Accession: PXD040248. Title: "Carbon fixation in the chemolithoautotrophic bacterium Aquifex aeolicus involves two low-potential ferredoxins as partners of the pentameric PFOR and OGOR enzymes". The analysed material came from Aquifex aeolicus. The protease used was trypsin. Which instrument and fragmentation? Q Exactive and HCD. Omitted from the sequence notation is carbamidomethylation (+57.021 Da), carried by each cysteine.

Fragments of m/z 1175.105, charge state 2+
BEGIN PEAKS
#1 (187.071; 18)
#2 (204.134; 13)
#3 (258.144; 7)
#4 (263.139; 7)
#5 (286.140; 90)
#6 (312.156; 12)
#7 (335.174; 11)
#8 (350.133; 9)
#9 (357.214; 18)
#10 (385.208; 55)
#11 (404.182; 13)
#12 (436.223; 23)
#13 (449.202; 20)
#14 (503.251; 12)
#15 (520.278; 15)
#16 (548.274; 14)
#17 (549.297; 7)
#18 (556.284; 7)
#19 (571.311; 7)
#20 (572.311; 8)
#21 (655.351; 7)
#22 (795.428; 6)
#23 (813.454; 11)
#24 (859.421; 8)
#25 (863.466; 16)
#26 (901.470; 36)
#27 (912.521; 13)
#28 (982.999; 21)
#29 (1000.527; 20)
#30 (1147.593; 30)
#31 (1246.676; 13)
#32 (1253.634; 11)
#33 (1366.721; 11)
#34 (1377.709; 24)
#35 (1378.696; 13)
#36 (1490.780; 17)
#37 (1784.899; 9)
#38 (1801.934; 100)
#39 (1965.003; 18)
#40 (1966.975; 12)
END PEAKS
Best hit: GEVVYPDVIMVFHSQVITMGK, very strong
Chemical formula: C107H169N25O30S2; Calculated mass: 2348.1909 Da; Share of listed intensity explained: 81%; Bonds covered: 14 of 20; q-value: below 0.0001; From protein: Ferredoxin oxidoreductase gamma subunit (forG1, O67256); Species: Aquifex aeolicus; Measured neutral mass: 2348.195 Da
Ion assignments:
BEGIN PEAKS
#1 (187.071; 18) b2
#2 (204.134; 13) y2
#3 (258.144; 7) a3
#4 (263.139; 7) internal VY
#5 (286.140; 90) b3
#6 (312.156; 12) internal PDV
#7 (335.174; 11) y3
#8 (350.133; 9) ?
#9 (357.214; 18) a4
#10 (385.208; 55) b4
#11 (404.182; 13) ?
#12 (436.223; 23) y4
#13 (449.202; 20) ?
#14 (503.251; 12) ?
#15 (520.278; 15) a5
#16 (548.274; 14) b5
#17 (549.297; 7) ?
#18 (556.284; 7) internal PDVIM
#19 (571.311; 7) ?
#20 (572.311; 8) ?
#21 (655.351; 7) internal PDVIMV
#22 (795.428; 6) y14^2
#23 (813.454; 11) ?
#24 (859.421; 8) b8
#25 (863.466; 16) y8
#26 (901.470; 36) y16^2
#27 (912.521; 13) ?
#28 (982.999; 21) y17^2
#29 (1000.527; 20) y9
#30 (1147.593; 30) y10
#31 (1246.676; 13) y11
#32 (1253.634; 11) ?
#33 (1366.721; 11) ?
#34 (1377.709; 24) y12
#35 (1378.696; 13) ?
#36 (1490.780; 17) y13
#37 (1784.899; 9) y16-NH3
#38 (1801.934; 100) y16
#39 (1965.003; 18) y17
#40 (1966.975; 12) ?
END PEAKS